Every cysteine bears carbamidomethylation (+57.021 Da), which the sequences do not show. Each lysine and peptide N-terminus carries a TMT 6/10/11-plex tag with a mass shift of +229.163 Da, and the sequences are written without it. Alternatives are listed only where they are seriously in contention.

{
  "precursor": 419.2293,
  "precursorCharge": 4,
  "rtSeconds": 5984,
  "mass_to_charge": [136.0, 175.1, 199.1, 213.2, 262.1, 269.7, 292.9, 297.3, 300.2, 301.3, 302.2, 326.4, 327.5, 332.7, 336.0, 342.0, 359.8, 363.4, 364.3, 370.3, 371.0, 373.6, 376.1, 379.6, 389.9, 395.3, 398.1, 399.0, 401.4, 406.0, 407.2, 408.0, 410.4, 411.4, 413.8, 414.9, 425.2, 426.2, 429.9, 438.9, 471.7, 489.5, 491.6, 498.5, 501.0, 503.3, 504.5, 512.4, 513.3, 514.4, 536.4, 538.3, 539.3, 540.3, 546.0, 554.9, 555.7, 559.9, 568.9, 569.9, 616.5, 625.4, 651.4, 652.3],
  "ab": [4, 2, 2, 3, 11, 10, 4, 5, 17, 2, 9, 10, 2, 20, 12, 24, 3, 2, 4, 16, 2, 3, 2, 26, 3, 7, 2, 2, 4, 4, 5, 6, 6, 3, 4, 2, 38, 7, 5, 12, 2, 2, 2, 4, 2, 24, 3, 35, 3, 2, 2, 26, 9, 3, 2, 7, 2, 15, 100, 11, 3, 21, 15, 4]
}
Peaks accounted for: 262.1 is y2 +SR, 425.2 is y3 +Y, 538.3 is y4 +L, 269.7 is y4^2, 651.4 is y5 +L, 326.4 is y5^2, 438.9 is b6^2, 625.4 is b9^2 +FLL, 407.2 is y3-H2O, 342.0 is b7^3 or y8^3, 379.6 is b8^3 or y9^3, 136.0 is Imm-Y, 426.2 is y3 iso1
Rank 1: HGDLHSFLLYSR
How sure: high, 99%
Modified residues: only the fixed ones; Chemical formula: C74[13C]4H117N20[15N]O20; Precursor error: -0.4 ppm; Intensity explained: 35%; Cleavages seen: 5 of 11; Observed mass: 1672.888 Da; Residues the ladder does not order: H1-S6, S11-R12

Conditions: The material is from Homo sapiens. The proteins had been digested by trypsin. These are CID spectra acquired on Orbitrap Fusion. Fragment m/z values are accurate only to about 0.5.